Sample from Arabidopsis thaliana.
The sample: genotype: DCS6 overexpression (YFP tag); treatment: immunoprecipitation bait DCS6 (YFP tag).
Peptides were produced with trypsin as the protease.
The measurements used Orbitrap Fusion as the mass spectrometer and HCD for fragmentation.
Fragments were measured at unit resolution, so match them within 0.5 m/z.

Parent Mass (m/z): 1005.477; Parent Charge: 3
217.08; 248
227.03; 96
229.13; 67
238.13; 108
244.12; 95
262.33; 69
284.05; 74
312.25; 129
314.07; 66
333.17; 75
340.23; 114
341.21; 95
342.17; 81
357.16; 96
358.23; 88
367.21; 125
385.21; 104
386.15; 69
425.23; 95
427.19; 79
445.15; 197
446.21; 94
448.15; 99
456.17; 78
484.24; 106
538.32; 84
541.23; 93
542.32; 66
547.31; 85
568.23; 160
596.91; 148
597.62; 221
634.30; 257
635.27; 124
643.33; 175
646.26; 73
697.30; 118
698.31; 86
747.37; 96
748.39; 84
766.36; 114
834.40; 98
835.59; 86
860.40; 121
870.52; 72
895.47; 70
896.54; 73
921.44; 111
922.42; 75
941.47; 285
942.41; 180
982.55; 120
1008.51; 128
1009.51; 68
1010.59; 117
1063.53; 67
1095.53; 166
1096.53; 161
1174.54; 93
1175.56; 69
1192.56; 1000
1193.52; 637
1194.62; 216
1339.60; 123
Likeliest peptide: DTLDPTPEILDEPASEVPSSSSISVDADK [high, 99%]
PTMs: none; Formula: C127H204N30O54; Theoretical neutral mass: 3013.4139 Da; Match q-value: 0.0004; Protein match: Small ribosomal subunit protein uS10c (RPS10, Q9LK61); Taxon: Arabidopsis thaliana; Termini: one end was not made by the enzyme
Fragment ions: 217.08 b2, 244.12 y2-H2O, 262.33 y2, 312.25 b3-H2O, 333.17 y3, 427.19 b4-H2O, 445.15 b4, 448.15 y4, 547.31 y5, 596.91 y12²⁺, 634.30 y6, 635.27 y6 iso1, 643.33 b6, 646.26 y13²⁺, 747.37 y7, 834.40 y8, 921.44 y9, 922.42 y9 iso1, 982.55 b9, 1008.51 y10, 1009.51 y10 iso1, 1095.53 y11 or b10, 1174.54 y12-H2O, 1192.56 y12, 1193.52 y12 iso1, 1339.60 b12